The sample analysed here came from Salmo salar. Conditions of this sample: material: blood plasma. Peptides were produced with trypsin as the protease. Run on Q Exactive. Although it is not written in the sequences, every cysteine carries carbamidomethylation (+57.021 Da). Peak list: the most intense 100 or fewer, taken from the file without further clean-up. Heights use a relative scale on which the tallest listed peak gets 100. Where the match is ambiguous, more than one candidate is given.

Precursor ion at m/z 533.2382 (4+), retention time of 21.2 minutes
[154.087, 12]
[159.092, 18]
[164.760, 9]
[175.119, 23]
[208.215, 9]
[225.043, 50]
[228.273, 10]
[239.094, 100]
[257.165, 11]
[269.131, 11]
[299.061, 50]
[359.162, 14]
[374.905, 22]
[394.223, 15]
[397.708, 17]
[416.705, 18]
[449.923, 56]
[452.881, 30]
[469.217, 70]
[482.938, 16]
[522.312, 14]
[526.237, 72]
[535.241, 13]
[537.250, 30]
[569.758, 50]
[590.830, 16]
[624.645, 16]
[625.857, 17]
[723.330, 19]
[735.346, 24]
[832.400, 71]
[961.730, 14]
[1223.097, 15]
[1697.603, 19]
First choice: HRQDWVDNSCPDETKDK (very likely)
Molecular formula: C87H132N28O33S
Share of listed intensity explained: 40%
Backbone bonds with an ion: 7 of 16
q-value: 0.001
Measured neutral mass: 2128.924 Da
Stretches of unproven order: H1-D4, V6-D7, D12-K17
Interpreted peaks: Imm-W at 159.092; b4++ at 269.131; y7++ at 416.705; b7++ at 469.217; b8++ at 526.237; b4 at 537.250; b9++ at 569.758; b5 at 723.330; y6 at 735.346; y7 at 832.400